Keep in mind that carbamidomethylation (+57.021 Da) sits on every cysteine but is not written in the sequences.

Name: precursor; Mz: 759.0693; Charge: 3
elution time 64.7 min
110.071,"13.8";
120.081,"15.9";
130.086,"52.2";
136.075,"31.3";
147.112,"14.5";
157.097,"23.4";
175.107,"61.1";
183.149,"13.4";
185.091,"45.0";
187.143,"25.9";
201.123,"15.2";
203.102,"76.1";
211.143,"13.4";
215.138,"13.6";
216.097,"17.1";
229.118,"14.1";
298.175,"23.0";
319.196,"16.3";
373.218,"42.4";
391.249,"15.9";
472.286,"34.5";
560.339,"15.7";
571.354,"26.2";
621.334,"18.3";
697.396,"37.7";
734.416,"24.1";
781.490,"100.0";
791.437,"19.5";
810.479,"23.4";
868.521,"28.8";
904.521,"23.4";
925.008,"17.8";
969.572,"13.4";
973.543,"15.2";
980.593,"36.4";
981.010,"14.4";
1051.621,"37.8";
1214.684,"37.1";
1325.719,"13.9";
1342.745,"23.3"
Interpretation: TTLDNSTTVQYAGLIHQLTAK (confidence 99%)
Modifications: none | Chemical formula: C99H163N27O34 | Calculated monoisotopic mass: 2274.1856 Da | Explained intensity: 57% | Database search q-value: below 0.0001 | Observed mass: 2274.186 Da | Stretches of unproven order: L3-V9, G13-L14, Q17-L18, T19-A20
Peaks accounted for: immonium H (110.071), y1-NH3 (130.086), immonium Y (136.075), y1 (147.112), a2 (175.107), b2-H2O (185.091), TL-CO internal (187.143), y2-NH3 (201.123), b2 (203.102), TL internal (215.138), LD internal (229.118), b3-H2O (298.175), y3 (319.196), y5 (560.339), y6 (697.396), y7 (810.479), y9 (980.593), y10 (1051.621), y11 (1214.684), y12-NH3 (1325.719), y12 (1342.745)

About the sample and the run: Species of origin: Actinia fragacea. Conditions of this sample: material: nematocysts; extract: SDT buffer protein extract, trypsin digest. Proteins were subjected to digestion with trypsin. The experiment used Q Exactive HF as its mass spectrometer.